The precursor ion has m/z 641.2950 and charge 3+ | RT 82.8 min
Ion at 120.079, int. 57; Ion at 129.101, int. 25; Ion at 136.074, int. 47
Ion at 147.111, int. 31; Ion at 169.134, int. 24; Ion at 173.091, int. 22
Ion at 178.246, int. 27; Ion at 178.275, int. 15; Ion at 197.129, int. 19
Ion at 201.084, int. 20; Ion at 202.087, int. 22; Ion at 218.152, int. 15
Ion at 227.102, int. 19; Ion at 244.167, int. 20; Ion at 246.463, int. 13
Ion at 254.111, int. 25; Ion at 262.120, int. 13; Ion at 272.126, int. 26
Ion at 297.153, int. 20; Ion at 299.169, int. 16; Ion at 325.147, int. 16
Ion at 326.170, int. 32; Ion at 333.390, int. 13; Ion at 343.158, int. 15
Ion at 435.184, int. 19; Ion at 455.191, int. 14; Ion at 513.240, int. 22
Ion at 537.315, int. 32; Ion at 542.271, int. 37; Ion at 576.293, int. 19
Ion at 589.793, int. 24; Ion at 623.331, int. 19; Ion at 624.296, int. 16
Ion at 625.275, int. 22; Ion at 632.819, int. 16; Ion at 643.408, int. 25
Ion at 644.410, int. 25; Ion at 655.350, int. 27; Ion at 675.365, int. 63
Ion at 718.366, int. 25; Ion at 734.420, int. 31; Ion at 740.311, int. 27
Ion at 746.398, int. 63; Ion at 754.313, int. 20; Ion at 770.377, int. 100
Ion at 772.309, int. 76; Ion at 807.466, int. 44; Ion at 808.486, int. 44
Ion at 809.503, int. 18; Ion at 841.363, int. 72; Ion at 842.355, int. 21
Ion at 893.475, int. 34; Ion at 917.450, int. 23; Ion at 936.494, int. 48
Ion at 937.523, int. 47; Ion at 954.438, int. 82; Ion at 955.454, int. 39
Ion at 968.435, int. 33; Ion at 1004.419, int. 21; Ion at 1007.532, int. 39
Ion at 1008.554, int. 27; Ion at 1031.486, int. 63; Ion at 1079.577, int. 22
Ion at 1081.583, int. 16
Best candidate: DKYDSYPVLTDDDTFK - high
Modifications: none
Chemical formula: C86H124N18O32
Monoisotopic mass: 1920.8629 Da
Intensity explained: 27%
Cleavages seen: 7 of 15
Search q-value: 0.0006
Neutral mass: 1920.863 Da
Ions assigned:
- 147.111: y1
- 625.275: y5
- 740.311: y6
- 841.363: y7
- 954.438: y8
- 772.309: b6
- 435.184: b7(2+)
- 968.435: b8
- 129.101: y1-18
- 227.102: b2-17
- 754.313: b6-18
- 120.079: imm. F
- 136.074: imm. Y

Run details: The sample: organism: Saccharomyces cerevisiae. The protease here was trypsin. The experiment used HCD for fragmentation.